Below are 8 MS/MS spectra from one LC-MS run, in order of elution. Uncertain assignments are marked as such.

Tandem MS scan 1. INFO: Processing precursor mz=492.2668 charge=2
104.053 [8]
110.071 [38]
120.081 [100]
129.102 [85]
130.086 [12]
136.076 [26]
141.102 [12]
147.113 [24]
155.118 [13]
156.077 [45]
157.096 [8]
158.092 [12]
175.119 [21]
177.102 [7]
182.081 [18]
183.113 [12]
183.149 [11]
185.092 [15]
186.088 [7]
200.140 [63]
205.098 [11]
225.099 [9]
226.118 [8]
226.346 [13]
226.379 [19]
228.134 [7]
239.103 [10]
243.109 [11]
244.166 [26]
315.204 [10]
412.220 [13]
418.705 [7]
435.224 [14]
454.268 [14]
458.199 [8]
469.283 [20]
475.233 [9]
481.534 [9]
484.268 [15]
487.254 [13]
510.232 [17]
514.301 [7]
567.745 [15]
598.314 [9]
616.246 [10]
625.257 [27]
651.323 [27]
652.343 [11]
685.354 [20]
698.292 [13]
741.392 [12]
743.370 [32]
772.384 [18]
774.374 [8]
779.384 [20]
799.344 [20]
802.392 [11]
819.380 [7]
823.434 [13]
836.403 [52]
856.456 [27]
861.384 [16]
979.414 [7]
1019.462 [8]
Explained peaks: 147.113 y1; 487.254 y4; 685.354 y6; 772.384 y7; 435.224 y8++; 129.102 y1-H2O; 130.086 y1-NH3; 819.380 b8-NH3; 183.149 a2
Candidate: LPSPTPENK selected as M+1 [good, 90%]
Theoretical neutral mass: 981.5131 Da | Explained intensity: 17% | Species: Homo sapiens | Stretches of unproven order: P4-T5, P6-N8

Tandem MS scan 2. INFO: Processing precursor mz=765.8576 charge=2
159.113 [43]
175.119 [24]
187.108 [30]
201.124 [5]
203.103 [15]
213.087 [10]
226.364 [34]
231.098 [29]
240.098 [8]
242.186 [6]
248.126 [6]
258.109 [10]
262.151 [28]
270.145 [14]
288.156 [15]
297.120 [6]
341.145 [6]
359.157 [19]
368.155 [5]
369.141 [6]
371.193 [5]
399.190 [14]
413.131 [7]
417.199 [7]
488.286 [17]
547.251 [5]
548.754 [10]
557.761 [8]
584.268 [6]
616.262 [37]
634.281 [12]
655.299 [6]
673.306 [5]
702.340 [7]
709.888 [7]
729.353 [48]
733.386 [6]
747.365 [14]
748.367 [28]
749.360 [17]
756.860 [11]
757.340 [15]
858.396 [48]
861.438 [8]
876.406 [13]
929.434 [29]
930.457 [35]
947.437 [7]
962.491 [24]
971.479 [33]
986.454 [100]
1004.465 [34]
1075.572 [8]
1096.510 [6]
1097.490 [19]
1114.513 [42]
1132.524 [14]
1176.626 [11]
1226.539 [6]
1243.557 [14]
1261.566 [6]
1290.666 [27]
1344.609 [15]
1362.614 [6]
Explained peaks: none made
Candidate: unknown

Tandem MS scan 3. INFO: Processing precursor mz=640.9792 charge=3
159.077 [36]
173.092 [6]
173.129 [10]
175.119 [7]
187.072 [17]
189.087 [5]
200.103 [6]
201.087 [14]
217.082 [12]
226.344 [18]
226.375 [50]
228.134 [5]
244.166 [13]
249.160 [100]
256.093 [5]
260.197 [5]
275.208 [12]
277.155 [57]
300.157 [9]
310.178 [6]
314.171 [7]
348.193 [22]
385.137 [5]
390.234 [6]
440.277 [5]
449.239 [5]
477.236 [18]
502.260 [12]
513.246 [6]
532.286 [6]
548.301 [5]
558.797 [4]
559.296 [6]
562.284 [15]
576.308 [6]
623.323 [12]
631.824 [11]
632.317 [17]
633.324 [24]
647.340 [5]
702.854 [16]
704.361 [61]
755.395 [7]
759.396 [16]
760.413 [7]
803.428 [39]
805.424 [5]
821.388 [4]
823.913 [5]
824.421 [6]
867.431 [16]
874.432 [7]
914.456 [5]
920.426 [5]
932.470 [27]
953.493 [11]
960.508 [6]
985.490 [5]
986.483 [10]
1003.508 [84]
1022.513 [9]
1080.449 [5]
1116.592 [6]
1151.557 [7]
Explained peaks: 260.197 y2; 702.854 y12++; 759.396 y13++; 823.913 y14++; 867.431 y15++; 187.072 b2; 256.093 b3-H2O; 385.137 b4-H2O; 159.077 a2; 824.421 y14++ 13C
Candidate: DASEINSEQDKENSLIK selected as M+1 [good, 90%]
Theoretical neutral mass: 1918.9120 Da | Explained intensity: 13% | Species: Homo sapiens | Stretches of unproven order: D1-A2, N6-L15, I16-K17

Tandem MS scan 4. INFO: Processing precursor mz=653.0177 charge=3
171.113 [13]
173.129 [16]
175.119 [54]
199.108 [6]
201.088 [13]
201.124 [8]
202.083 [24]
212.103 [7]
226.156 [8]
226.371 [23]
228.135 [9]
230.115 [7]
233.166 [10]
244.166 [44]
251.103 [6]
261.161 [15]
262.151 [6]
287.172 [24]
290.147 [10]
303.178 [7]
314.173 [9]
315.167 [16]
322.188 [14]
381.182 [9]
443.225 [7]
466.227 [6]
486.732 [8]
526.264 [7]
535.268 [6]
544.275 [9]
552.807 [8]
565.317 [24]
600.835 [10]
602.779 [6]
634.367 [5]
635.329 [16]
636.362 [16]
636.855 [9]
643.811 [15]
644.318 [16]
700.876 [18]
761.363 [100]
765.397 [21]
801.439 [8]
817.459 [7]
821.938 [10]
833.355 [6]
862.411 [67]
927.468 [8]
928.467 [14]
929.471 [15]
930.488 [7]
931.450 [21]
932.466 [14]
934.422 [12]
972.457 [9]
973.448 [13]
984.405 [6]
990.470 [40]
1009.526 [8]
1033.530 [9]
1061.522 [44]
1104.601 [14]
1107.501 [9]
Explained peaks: 175.119 y1; 565.317 y10++; 600.835 y11++; 700.876 y13++; 765.397 y14++; 821.938 y15++; 201.088 b2; 314.173 b3
Candidate: EALLEEAAPPAEVHRPAR selected as M+1 [good, 90%]
Theoretical neutral mass: 1955.0225 Da | Explained intensity: 16% | Species: Homo sapiens | Stretches of unproven order: E1-A2, E6-A7, P9-A17

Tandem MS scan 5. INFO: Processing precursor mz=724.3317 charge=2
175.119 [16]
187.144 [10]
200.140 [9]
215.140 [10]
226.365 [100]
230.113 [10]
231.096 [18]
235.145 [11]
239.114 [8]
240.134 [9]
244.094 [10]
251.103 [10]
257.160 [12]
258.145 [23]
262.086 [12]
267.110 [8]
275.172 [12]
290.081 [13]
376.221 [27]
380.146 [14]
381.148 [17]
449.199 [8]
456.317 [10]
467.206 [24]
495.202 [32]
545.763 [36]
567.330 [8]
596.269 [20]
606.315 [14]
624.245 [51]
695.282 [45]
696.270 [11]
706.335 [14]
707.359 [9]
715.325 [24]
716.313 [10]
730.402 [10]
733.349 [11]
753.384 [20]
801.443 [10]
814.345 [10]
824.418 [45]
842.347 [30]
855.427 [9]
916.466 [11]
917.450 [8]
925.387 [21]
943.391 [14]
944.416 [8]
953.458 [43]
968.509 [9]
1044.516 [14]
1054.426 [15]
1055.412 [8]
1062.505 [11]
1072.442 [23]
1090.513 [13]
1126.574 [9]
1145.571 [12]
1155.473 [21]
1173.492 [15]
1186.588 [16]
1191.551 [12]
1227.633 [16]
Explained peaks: 275.172 y2; 376.221 y3; 606.315 y5; 753.384 y6; 824.418 y7; 953.458 y8; 1090.513 y9; 545.763 y9++; 1191.551 y10; 495.202 b4; 624.245 b5; 695.282 b6; 842.347 b7; 943.391 b8; 1072.442 b9; 1173.492 b10; 257.160 y2-H2O; 258.145 y2-NH3; 925.387 b8-H2O; 1054.426 b9-H2O; 1155.473 b10-H2O; 467.206 a4; 715.325 parent-H2O++; 187.144 internal LT-CO; 215.140 internal LT; 230.113 internal TQ; 231.096 internal TE; 239.114 internal TH; 267.110 internal HE
Candidate: C[Pyro-carbamidomethyl]LTHEAFTETQK [fair, 75%]

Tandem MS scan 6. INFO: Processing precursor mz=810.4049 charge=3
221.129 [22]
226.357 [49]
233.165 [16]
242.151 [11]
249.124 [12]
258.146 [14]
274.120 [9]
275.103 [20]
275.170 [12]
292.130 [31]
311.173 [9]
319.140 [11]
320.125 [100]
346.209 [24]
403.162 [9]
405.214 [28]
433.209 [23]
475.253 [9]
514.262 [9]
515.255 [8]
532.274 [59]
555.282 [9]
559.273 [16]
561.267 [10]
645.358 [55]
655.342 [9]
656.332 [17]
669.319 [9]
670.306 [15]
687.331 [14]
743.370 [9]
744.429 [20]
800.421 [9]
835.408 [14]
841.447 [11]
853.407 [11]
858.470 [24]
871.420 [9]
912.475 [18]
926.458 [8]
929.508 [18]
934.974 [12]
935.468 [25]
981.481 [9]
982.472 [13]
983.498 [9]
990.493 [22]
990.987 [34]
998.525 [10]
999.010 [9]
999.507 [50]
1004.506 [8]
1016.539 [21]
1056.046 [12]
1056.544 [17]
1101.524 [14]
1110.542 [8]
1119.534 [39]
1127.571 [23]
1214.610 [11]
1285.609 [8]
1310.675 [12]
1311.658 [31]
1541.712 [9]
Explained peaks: 275.170 y2; 346.209 y3; 475.253 y4; 532.274 y5; 645.358 y6; 744.429 y7; 858.470 y8; 929.508 y9; 1016.539 y10; 1127.571 y11; 1214.610 y12; 1311.658 y13; 656.332 y13++; 1541.712 y15; 835.408 y16++; 935.468 y18++; 1056.046 y20++; 319.140 b3; 258.146 y2-NH3; 514.262 y5-H2O; 841.447 y8-NH3; 912.475 y9-NH3; 998.525 y10-H2O; 1110.542 y11-NH3; 555.282 y11-H2O++; 926.458 y18-H2O++; 990.493 y19-H2O++; 990.987 y19-NH3++; 743.370 b7-NH3; 1101.524 b10-NH3; 1285.609 b12-NH3; 242.151 internal IQ; 1056.544 y20++ 13C
Candidate: NGFIQSLKDDPSQ[Ammonia-loss]SANVLGEAQK [fair, 75%]

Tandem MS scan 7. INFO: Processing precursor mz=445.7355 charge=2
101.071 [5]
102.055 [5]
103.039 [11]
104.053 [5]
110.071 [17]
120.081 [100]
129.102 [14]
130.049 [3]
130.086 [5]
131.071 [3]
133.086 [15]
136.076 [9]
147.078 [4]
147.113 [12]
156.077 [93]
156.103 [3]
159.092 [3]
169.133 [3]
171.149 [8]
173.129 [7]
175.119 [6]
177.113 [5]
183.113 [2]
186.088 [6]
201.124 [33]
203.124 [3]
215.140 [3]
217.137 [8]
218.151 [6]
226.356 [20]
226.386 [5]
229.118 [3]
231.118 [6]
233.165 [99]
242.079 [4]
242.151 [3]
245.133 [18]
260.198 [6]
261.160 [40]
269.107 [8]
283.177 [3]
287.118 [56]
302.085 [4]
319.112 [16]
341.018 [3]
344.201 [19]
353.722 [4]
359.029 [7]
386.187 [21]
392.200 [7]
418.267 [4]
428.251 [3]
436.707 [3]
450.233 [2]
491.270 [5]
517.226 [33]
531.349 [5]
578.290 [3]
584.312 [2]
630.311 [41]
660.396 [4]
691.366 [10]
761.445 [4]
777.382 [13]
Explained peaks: 156.077 y1; 287.118 y2; 386.187 y3; 517.226 y4; 630.311 y5; 777.382 y6; 261.160 b2; 269.107 y2-H2O; 233.165 a2; 203.124 internal MV-CO; 217.137 internal IM-CO; 231.118 internal MV; 245.133 internal IM; 344.201 internal IMV; 392.200 internal FIM; 491.270 internal FIMV; 104.053 imm(M); 110.071 imm(H); 120.081 imm(F)
Candidate: LFIMVMH [firm, 99%]
Theoretical neutral mass: 889.4554 Da | Explained intensity: 67% | Cleavage: one end was not made by the enzyme | Stretches of unproven order: none

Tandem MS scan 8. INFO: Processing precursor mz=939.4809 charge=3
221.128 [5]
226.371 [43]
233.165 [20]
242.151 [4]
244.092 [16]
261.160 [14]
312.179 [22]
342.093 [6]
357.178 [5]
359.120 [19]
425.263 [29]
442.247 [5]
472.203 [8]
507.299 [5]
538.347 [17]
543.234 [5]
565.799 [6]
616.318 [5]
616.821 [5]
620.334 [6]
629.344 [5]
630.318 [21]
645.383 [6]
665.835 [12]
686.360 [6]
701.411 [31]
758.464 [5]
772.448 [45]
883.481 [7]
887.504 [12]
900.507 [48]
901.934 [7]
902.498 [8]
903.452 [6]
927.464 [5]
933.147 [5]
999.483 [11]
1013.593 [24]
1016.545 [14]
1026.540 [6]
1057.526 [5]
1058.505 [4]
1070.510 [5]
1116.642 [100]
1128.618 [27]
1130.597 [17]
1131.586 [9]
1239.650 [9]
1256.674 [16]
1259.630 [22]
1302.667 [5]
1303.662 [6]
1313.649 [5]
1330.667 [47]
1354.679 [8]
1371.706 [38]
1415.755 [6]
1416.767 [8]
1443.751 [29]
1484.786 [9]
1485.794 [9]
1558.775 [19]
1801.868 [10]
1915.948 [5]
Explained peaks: 312.179 y2; 425.263 y3; 538.347 y4; 701.411 y5; 772.448 y6; 900.507 y7; 1013.593 y8; 507.299 y8++; 1128.618 y9; 1256.674 y10; 1371.706 y11; 686.360 y11++; 1484.786 y12; 261.160 b2; 758.464 b6; 887.504 b7; 1016.545 b8; 1130.597 b9; 565.799 b9++; 1259.630 b10; 630.318 b10++; 1330.667 b11; 665.835 b11++; 1443.751 b12; 1558.775 b13; 1801.868 b15; 1057.526 b18++; 883.481 y7-NH3; 442.247 y7-NH3++; 1239.650 y10-NH3; 620.334 y10-NH3++; 1354.679 y11-NH3; 1313.649 b11-NH3; 233.165 a2; 1302.667 a11; 1415.755 a12; 933.147 parent-NH3+++; 242.151 internal LQ; 244.092 internal EN; 357.178 internal IDQ; 359.120 internal DQD; 472.203 internal IDQD; 1303.662 a11 13C; 1416.767 a12 13C; 1485.794 y12 13C
Candidate: IFLDRLEENEAIDQDLQAYILHR selected as M+2 [good, 90%]
Theoretical neutral mass: 2813.4348 Da | Explained intensity: 74% | Species: Homo sapiens | Stretches of unproven order: I1-F2, L3-L6, H22-R23

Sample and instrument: Organism: Homo sapiens. Pan-14-3-3 antibody immunoprecipitation from 1 mg lysate on protein A/G magnetic beads, on-bead trypsin digestion, C18 desalting; nanoLC C18 50 cm, 68 min gradient, Orbitrap Exploris 480, DDA HCD positive mode. Sample conditions: strain: MCF7; material: cells; extract: pan-14-3-3 immunoprecipitation. The digestion used trypsin. MS2 spectra: HCD, acquired on Orbitrap Exploris 480.